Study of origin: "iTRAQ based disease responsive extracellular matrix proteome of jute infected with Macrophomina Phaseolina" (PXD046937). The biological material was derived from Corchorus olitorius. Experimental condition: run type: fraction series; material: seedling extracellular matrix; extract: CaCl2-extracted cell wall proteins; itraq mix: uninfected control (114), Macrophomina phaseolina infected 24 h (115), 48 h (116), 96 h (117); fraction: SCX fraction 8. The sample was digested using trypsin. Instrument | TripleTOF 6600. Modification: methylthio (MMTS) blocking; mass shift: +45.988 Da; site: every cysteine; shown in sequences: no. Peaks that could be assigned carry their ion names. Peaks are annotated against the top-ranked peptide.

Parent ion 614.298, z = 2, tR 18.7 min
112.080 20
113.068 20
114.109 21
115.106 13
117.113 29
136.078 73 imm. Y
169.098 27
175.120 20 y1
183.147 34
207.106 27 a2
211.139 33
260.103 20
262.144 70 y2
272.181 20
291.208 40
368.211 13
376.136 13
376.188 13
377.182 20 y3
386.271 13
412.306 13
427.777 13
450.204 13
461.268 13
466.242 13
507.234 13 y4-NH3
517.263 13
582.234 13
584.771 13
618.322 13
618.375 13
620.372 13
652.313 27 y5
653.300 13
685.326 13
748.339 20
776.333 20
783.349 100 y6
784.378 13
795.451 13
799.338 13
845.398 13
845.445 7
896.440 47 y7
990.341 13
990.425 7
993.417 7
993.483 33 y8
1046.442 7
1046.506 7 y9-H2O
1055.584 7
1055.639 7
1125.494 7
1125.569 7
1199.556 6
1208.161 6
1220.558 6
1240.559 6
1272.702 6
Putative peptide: YAPLMQFDSR
Posterior probability: 99%
PTMs: none
Formula: C55H82N14O16S
Calculated monoisotopic mass: 1226.5754 Da
Intensity explained: 39%
Bonds covered: 7 of 9
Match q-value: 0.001
From protein: Uncharacterized protein (COLO4_21022, A0A1R3IVJ8)
Location: 122-131
Protein's organism: Corchorus olitorius
Precursor neutral mass: 1226.581 Da